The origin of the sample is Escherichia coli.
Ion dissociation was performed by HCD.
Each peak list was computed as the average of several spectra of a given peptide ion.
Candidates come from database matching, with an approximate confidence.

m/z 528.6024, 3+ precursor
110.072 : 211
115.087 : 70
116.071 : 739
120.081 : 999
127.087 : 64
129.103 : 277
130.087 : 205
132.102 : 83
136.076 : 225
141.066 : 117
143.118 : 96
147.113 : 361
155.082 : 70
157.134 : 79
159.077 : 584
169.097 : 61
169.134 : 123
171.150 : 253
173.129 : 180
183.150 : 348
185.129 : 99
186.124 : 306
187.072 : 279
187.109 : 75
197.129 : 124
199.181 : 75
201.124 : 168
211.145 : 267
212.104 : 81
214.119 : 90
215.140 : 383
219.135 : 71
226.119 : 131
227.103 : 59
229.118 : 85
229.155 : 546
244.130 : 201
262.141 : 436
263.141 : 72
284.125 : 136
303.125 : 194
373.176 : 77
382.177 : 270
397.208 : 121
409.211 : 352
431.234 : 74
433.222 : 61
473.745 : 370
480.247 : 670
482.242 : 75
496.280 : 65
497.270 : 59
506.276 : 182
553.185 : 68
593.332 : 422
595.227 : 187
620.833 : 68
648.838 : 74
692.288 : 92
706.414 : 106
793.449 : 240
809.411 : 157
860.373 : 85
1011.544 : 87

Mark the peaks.
120.08 → F immonium
129.10 → y1-18
130.09 → y1-17
147.11 → y1
157.13 → internal IA-28
159.08 → a2
169.10 → internal VS-18
169.13 → internal PV-28
173.13 → internal SL-28
185.13 → internal IA
187.07 → b2
187.11 → internal VS
197.13 → internal PV
201.12 → internal SL
244.13 → y2-18
262.14 → y2
263.14 → y2+i
409.21 → y3
480.25 → y4
593.33 → y5
692.29 → b7
706.41 → y6
793.45 → y7
860.37 → b9-18

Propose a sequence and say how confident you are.
DATGIDPVSLIAFDK plus a sodium ion in place of a proton (+21.982 Da), site not determined, probability 99%

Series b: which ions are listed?
b2 and b7.

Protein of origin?
Large ribosomal subunit protein uL4 (rplD, P60723), residues 171 to 185.

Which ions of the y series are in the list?
y1, y2, y3, y4, y5, y6 and y7.